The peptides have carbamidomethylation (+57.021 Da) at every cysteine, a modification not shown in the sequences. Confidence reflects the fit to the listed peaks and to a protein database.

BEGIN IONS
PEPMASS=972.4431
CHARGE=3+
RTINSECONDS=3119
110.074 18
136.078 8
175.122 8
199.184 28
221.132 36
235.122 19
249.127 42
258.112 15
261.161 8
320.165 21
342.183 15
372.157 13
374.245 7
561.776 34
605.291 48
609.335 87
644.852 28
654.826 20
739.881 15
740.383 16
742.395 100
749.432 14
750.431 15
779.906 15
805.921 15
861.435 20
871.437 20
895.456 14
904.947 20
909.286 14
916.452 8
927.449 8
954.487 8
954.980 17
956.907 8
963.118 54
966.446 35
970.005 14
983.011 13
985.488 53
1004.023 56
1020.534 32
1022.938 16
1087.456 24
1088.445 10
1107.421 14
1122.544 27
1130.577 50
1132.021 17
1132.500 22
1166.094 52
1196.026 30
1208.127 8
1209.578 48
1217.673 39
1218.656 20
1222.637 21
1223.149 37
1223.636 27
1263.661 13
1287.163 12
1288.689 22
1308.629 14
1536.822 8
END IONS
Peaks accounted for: y1 +R 175.122; y8 742.395; y9 +E 871.437; y10 +N 985.488; y11 +H 1122.544; y11^2 561.776; y12 +S 1209.578; y12^2 605.291; y13 +V 1308.629; y13^2 654.826; y15^2 +GL 739.881; y17^2 +GW 861.435; y18^2 +S 904.947; y19^2 +V 954.487; y20^2 +V 1004.023; y3-NH3 342.183; precursor-H2O^3 966.446; internal GEA 258.112; imm(H) 110.074; y15^2 13C 740.383; y19^2 13C 954.980
Best match: CPHPGEACVVSGWGLVSHNEPGTAGSPR
Confidence in the match: 0.90
Calculated monoisotopic mass: 2914.3239 Da; Mass error: -5.6 ppm; Intensity explained: 39%; Bond coverage: 12 of 27; Order not fixed by the main ion series: C1-C8, G12-W13, G14-L15, P21-P27

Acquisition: Sampled organism(s): Homo sapiens. Cleavage enzyme: trypsin. Fragment ions were generated by HCD.